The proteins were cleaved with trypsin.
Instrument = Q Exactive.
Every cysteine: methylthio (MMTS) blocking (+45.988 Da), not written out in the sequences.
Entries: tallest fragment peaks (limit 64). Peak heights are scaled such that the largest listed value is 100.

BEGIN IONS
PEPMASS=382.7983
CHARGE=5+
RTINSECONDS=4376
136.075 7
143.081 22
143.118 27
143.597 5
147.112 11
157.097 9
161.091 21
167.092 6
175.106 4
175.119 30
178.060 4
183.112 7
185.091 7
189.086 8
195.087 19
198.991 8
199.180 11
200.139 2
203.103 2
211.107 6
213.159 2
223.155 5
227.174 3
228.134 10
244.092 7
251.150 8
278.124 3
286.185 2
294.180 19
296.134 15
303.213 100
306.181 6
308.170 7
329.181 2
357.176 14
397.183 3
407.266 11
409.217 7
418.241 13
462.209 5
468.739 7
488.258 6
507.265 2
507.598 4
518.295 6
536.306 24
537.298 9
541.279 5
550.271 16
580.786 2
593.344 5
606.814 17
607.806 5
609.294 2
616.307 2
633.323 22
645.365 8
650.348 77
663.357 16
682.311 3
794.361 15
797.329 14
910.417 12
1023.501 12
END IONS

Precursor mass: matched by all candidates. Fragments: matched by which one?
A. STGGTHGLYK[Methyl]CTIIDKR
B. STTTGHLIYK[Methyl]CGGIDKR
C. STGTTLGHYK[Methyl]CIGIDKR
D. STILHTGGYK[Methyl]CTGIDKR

STTTGHLIYK[Methyl]CGGIDKR, option B.

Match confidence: good, 90%
Peak identities: 175.12 [y(1)] | 303.21 [y(2)] | 418.24 [y(3)] | 645.37 [y(6)] | 794.36 [y(7)] | 468.74 [y(8)(2+)] | 550.27 [y(9)(2+)] | 606.81 [y(10)(2+)] | 663.36 [y(11)(2+)] | 488.26 [y(12)(3+)] | 507.27 [y(13)(3+)] | 189.09 [b(2)] | 286.19 [y(2)-17] | 143.60 [y(2)-17(2+)] | 161.09 [a(2)] | 228.13 [int. GGI] | 278.12 [int. TGH-18] | 296.13 [int. TGH] | 308.17 [int. GHL] | 397.18 [int. TTGH] | 409.22 [int. TGHL] | 136.08 [Imm-Y] | 507.60 [y(13)(3+)+i]